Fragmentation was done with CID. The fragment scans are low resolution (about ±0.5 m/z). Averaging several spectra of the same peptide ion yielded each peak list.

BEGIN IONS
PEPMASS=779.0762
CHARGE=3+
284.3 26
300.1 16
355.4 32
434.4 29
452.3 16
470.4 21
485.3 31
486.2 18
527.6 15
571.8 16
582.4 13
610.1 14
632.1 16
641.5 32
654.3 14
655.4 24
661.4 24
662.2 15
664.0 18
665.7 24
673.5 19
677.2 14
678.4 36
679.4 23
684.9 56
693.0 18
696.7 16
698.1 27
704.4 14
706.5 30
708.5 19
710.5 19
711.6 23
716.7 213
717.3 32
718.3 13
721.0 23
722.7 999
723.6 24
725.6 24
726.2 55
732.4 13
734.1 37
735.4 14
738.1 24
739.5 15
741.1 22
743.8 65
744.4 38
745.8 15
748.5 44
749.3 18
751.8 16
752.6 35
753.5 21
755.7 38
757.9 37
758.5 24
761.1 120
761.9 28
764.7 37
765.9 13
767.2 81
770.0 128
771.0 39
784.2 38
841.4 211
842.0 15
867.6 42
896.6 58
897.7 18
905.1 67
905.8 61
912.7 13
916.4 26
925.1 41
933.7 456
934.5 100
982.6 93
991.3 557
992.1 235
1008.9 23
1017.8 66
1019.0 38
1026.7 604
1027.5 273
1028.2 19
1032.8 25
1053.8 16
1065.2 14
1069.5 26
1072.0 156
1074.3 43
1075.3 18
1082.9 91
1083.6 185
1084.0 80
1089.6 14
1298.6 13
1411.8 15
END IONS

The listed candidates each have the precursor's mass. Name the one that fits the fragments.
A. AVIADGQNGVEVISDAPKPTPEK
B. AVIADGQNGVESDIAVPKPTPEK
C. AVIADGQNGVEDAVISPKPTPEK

Choose A, AVIADGQNGVEVISDAPKPTPEK. Number of matched b and y ions: 20 for A, 16 for B and 16 for C.

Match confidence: 0.99
Assigned peaks: b3 (284.3) | y8 2+ (434.4) | b5 (470.4) | y12 2+ (641.5) | b7 (655.4) | y21-H2O 3+ or y21-NH3 3+ (716.7) | y21 3+ (722.7) | y15 2+ (784.2) | y16 2+ (841.4) | y8 (867.6) | y17 2+ (905.1) | y18 2+ (933.7) | y9 (982.6) | y19 2+ (991.3) | y20 2+ (1026.7) | y10 (1069.5) | y21 2+ (1082.9)